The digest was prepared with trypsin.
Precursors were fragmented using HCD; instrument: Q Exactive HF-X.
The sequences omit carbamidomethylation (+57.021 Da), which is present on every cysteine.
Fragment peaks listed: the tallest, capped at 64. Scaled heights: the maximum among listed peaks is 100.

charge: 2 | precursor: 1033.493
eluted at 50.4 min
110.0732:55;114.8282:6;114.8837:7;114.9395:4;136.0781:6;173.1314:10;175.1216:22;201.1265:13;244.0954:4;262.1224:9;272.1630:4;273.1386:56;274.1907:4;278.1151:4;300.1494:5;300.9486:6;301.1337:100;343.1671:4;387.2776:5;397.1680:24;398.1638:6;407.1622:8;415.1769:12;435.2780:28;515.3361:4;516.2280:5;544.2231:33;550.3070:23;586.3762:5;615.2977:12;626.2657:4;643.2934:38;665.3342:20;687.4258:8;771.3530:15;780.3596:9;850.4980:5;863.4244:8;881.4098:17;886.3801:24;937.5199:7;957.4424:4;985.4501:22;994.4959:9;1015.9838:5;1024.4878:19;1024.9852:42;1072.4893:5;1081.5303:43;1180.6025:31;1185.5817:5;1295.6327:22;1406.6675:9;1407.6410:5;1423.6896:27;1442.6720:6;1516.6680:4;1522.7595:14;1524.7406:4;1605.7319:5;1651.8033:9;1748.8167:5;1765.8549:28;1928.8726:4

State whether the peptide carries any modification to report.
Negative.

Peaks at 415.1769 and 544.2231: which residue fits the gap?
It works out to 129.0462, which fits glutamate (E) (residue mass 129.0426).

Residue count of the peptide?
The peptide is 17 residues long.

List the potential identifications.
HYNEVQDVSLTDDDFLR (confident, 99%)

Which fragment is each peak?
110.0732 → Imm-H
136.0781 → Imm-Y
173.1314 → SL-CO internal
175.1216 → y1
201.1265 → SL internal
244.0954 → NE internal
273.1386 → a2
278.1151 → YN internal
301.1337 → b2
343.1671 → NEV internal
397.1680 → b3-H2O
407.1622 → YNE internal
415.1769 → b3
435.2780 → y3
516.2280 → a4
544.2231 → b4
550.3070 → y4
615.2977 → a5
626.2657 → b5-NH3
643.2934 → b5
665.3342 → y5
771.3530 → b6
780.3596 → y6
881.4098 → y7
886.3801 → b7
985.4501 → b8
994.4959 → y8
1024.4878 → prec-H2O++
1024.9852 → prec-NH3++
1072.4893 → b9
1081.5303 → y9
1180.6025 → y10
1185.5817 → b10
1295.6327 → y11
1406.6675 → y12-NH3
1423.6896 → y12
1516.6680 → b13
1522.7595 → y13
1651.8033 → y14
1748.8167 → y15-NH3
1765.8549 → y15

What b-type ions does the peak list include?
b2, b3, b4, b5, b6, b7, b8, b9, b10 and b13.

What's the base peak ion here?
The peak at m/z 301.1337 is the ion b2, which here means the first 2 residues (HY), charge 1+.

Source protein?
Potassium-dependent GTPase involved in ribosome 30S assembly (yqeH, A0A1D2KYZ3, Brochothrix thermosphacta), residues 46 to 62.

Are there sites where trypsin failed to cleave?
No missed cleavages.